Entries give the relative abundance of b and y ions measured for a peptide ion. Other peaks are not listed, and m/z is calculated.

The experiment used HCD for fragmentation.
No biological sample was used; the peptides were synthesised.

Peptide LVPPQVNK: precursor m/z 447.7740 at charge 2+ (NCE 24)
<pre>
	213.160   11 b2
	341.698   100 y6++
	585.336   4 y5
	682.388   42 y6
</pre>

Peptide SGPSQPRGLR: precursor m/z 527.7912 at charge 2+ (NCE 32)
<pre>
	145.061   9 b2
	175.119   100 y1
	242.114   12 b3
	288.203   4 y2
	299.693   16 y5++
	329.146   12 b4
	345.224   25 y3
	363.722   7 y6++
	407.238   3 y7++
	455.764   43 y8++
	457.204   18 b5
	484.275   31 y9++
	598.378   25 y5
	710.358   15 b7
	767.379   7 b8
	813.469   3 y7
	880.464   50 b9
</pre>

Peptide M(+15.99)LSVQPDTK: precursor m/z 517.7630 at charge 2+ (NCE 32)
<pre>
	147.113   8 y1
	248.160   57 y2
	261.127   39 b2
	348.159   11 b3
	363.187   4 y3
	447.227   2 b4
	460.240   100 y4
	575.286   4 b5
	588.299   10 y5
	687.367   20 y6
	774.399   84 y7
	887.483   13 y8
</pre>

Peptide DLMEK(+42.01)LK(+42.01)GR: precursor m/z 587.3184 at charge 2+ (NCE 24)
<pre>
	175.119   7 y1
	229.118   43 b2
	232.140   53 y2
	343.221   2 y5++
	360.159   15 b3
	402.246   38 y3
	407.743   10 y6++
	473.263   100 y7++
	489.201   11 b4
	515.330   45 y4
	529.805   6 y8++
	659.307   17 b5
	685.436   40 y5
	772.391   15 b6
	814.478   71 y6
	942.496   19 b7
	945.519   49 y7
	999.518   2 b8
</pre>

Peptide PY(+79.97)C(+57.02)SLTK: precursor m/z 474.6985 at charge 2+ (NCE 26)
<pre>
	147.113   100 y1
	248.160   49 y2
	341.090   32 b2
	361.245   4 y3
	448.277   4 y4
	501.120   20 b3
	588.152   43 b4
	608.307   25 y5
	701.236   41 b5
	802.284   13 b6
	851.337   43 y6
</pre>

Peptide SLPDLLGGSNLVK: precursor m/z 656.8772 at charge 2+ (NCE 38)
<pre>
	147.113   14 y1
	201.123   12 b2
	246.181   14 y2
	298.176   8 b3
	359.265   6 y3
	413.203   4 b4
	473.308   7 y4
	526.287   4 b5
	556.819   4 y11++
	560.340   5 y5
	613.361   3 y12++
	617.362   13 y6
	674.383   100 y7
	787.467   51 y8
	900.551   29 y9
	1015.578   25 y10
	1112.631   16 y11
</pre>

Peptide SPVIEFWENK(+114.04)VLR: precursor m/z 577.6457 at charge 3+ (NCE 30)
<pre>
	175.119   52 y1
	185.092   67 b2
	284.160   65 b3
	288.203   55 y2
	315.208   9 y4++
	372.230   21 y5++
	387.271   84 y3
	397.245   20 b4
	436.751   5 y6++
	526.287   29 b5
	529.791   37 y7++
	603.325   53 y8++
	629.409   40 y4
	667.846   48 y9++
	672.833   5 b10++
	673.356   38 b6
	724.388   53 y10++
	743.452   100 y5
	773.922   26 y11++
	778.909   2 b12++
	822.449   5 y12++
	859.435   13 b7
	872.495   86 y6
	988.477   6 b8
	1058.574   43 y7
	1102.520   2 b9
	1205.643   25 y8
	1334.685   15 y9
</pre>